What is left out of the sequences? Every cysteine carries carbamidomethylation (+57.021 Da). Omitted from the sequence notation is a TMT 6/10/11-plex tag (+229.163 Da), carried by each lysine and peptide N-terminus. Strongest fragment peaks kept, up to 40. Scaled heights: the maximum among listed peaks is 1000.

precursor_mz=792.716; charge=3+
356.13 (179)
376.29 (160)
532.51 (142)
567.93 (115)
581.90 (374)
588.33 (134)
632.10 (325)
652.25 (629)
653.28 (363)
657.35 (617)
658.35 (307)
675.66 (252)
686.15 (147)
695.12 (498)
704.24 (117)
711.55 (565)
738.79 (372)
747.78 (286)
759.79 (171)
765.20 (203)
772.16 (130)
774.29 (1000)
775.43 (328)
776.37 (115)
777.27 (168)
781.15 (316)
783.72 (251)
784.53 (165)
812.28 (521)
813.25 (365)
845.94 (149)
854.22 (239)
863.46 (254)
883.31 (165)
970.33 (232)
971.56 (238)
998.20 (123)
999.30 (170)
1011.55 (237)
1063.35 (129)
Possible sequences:
#1 LNSLPSEYESGSACPAQTVH [good, 90%]
Modifications: only the fixed ones; Formula: C98[13C]4H159N26[15N]O36S; Intensity explained: 29%; Cleavages seen: 7 of 19; Taxon: Homo sapiens
Matched peaks: 356.13 (y3) | 652.25 (y6) | 657.35 (b4) | 658.35 (b4 M+1) | 675.66 (b10²⁺) | 704.24 (y13²⁺ or b11²⁺) | 747.78 (b12²⁺) | 812.28 (y7) | 883.31 (y8) | 970.33 (y9)

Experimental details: Species sampled: Homo sapiens. The peptides come from proteins digested with trypsin. Fragmentation was done with CID. Low-resolution MS/MS; allow 0.5 m/z on fragment masses.